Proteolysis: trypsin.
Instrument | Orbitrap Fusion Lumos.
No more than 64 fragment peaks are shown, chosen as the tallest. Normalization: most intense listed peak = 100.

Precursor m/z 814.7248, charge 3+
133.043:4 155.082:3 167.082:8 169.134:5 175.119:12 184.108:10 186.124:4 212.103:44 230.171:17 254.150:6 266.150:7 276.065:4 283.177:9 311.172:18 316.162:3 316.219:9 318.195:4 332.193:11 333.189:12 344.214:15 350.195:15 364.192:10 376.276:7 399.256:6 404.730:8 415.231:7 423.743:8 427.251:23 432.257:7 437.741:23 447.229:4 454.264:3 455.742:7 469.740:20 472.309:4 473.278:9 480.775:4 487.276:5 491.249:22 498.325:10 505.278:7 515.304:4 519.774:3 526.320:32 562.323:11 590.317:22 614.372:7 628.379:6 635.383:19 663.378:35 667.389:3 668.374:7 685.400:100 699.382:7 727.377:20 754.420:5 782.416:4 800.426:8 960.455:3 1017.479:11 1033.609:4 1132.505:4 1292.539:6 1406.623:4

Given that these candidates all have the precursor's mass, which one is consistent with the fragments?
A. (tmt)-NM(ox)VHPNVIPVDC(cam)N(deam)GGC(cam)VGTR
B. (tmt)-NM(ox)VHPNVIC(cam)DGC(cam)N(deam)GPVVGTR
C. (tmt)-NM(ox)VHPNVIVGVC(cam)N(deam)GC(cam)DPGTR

Best fit: B

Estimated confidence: 99%
Assigned peaks:
133.043 Imm-C(cam)
155.082 GP internal
175.119 y1
184.108 PN-CO internal
212.103 PN internal
230.171 whole tag
254.150 GPV internal
276.065 C(cam)D internal
311.172 PNV internal
316.162 y3-NH3
316.219 a1
333.189 y3
344.214 b1
364.192 b4^2
415.231 y4-NH3
427.251 b2-CH4SO
432.257 y4
454.264 PVVGT internal
469.740 b6^2
491.249 b2
526.320 b3-CH4SO
562.323 a3
590.317 b3
628.379 y6
663.378 b4-CH4SO
667.389 y7-H2O
668.374 y7-NH3
685.400 y7
699.382 a4
727.377 b4
782.416 y8-H2O
800.426 y8
960.455 y9
1017.479 y10
1132.505 y11
1292.539 y12